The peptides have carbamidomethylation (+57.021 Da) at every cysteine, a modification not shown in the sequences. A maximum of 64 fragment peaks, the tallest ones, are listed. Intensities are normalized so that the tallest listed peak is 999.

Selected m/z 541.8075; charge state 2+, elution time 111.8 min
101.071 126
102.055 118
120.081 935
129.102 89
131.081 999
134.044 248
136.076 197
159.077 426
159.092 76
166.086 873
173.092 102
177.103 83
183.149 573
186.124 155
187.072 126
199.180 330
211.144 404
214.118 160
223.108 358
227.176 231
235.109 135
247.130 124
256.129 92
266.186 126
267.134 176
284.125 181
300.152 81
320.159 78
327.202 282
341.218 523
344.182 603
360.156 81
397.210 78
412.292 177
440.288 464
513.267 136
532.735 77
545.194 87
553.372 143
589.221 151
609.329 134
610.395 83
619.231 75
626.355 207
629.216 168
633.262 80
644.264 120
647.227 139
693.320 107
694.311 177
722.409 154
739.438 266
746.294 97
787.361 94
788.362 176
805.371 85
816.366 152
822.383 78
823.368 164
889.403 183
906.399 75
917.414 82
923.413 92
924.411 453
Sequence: IINVIGEPID (confidence 99%)
Mods: none | Monoisotopic mass: 1081.6019 Da | Precursor error: -1.4 ppm | Matched intensity: 29% | Bonds covered: 8 of 9 | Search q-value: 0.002 | Protein's organism: Saccharomyces cerevisiae | Residues the ladder does not order: none
Peak assignments: 344.182 y3 | 341.218 b3 | 440.288 b4 | 199.180 a2 | 327.202 internal-INV | 739.438 b7 | 134.044 y1 | 227.176 b2 | 284.125 internal-GEP | 412.292 a4 | 722.409 b7-NH3 | 553.372 b5 | 247.130 y2 | 102.055 Imm-E | 610.395 b6 | 397.210 internal-IGEP

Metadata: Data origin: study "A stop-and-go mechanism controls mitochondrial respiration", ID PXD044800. The sample under study is from Saccharomyces cerevisiae. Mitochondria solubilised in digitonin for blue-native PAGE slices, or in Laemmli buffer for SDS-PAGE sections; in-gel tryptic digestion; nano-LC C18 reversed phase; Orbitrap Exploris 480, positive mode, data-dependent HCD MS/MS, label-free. Sample details: material: mitochondria. The proteins underwent trypsin digestion. Acquisition was done on Orbitrap Exploris 480.